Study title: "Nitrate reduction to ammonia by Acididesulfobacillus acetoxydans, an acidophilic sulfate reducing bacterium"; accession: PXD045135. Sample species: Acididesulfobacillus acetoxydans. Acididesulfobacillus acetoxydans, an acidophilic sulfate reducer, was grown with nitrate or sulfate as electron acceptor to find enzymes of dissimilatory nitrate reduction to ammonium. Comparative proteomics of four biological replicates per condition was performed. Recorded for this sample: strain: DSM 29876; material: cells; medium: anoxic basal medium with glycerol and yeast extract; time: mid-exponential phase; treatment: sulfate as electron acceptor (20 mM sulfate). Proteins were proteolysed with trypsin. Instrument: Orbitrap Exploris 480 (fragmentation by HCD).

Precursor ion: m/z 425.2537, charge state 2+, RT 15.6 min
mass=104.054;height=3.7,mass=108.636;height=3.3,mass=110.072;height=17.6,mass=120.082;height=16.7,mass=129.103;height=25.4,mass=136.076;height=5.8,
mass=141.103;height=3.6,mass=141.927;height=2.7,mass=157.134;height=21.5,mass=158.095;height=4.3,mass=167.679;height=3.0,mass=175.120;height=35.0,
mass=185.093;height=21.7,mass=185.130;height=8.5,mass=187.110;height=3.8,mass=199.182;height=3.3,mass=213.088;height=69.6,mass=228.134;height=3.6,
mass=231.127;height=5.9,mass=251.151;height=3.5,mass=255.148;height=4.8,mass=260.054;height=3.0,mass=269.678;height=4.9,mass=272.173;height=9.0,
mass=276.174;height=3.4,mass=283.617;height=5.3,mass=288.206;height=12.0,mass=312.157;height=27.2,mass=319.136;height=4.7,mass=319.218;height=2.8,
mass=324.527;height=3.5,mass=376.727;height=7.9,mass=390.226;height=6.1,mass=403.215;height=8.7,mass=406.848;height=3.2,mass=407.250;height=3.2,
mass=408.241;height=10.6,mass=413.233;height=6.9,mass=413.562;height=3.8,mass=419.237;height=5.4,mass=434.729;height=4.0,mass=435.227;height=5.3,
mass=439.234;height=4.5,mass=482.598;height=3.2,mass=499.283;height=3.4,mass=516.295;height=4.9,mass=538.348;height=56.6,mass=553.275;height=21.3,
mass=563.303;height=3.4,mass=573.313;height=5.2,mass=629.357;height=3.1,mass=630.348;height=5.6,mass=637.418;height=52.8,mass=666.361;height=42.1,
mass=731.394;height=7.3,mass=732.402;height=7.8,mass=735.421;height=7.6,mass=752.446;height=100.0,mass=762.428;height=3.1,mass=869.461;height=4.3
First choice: PDVIHLR (prob. 0.95)
Formula: C38H64N12O10
Precursor mass error: +7.1 ppm
Intensity explained: 58%
Protein match: 7,8-dihydroneopterin aldolase (DEACI_0550, A0A8S0XAI9)
Residues: 7-13
Taxon: Acididesulfobacillus acetoxydans
Cleavage: one end was not made by the enzyme
Order not shown by the fragments: I4-H5
Marked peaks: H immonium (110.072), y1-NH3 (158.095), y1 (175.120), a2 (185.093), b2 (213.088), IH internal (251.151), y4²⁺ (269.678), y2 (288.206), b3 (312.157), y6²⁺ (376.727), y3-NH3 (408.241), y4 (538.348), y5 (637.418), y6-NH3 (735.421), y6 (752.446)